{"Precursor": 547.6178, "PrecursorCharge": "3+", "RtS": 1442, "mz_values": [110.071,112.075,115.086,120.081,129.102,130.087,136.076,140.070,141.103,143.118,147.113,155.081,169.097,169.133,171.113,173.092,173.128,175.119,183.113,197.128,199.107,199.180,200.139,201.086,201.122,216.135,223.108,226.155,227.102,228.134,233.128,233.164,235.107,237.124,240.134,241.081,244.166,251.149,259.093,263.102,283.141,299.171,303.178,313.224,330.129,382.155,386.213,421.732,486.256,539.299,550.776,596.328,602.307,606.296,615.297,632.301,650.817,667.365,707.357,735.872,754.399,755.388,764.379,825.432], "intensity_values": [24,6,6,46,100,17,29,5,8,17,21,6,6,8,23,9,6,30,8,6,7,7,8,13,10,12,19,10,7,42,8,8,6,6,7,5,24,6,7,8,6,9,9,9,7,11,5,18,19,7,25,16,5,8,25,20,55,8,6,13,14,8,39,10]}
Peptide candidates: {"IGGLAEEEASAGPRGAR": "99%"}
Molecular formula: C67H113N23O25; Mass error: +2.3 ppm; Matched intensity: 48%; Bonds covered: 11 of 16; Measured neutral mass: 1639.832 Da; Order not fixed by the main ion series: S10-R14, G15-A16
Interpreted peaks:
m/z 143.118: a2+
m/z 155.081: internal GP
m/z 171.113: b2+
m/z 173.092: internal AE-CO
m/z 175.119: y1+
m/z 200.139: a3+
m/z 201.086: internal AE
m/z 228.134: b3+
m/z 241.081: internal EE-H2O
m/z 259.093: internal EE
m/z 299.171: internal GGLA
m/z 303.178: y3+
m/z 330.129: internal AEE
m/z 386.213: y8++
m/z 421.732: y9++
m/z 486.256: y10++
m/z 539.299: y5-NH3+
m/z 550.776: y11++
m/z 596.328: y6-NH3+
m/z 606.296: y12-H2O++
m/z 615.297: y12++
m/z 650.817: y13++
m/z 667.365: y7-NH3+
m/z 707.357: y14++
m/z 735.872: y15++
m/z 754.399: y8-NH3+
m/z 764.379: y16++
m/z 825.432: y9-NH3+

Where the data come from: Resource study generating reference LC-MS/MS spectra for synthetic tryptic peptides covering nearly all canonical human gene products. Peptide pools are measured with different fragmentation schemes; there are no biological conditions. Recorded for this sample: run type: standard. The fragmentation method was HCD. Source: synthetic peptides.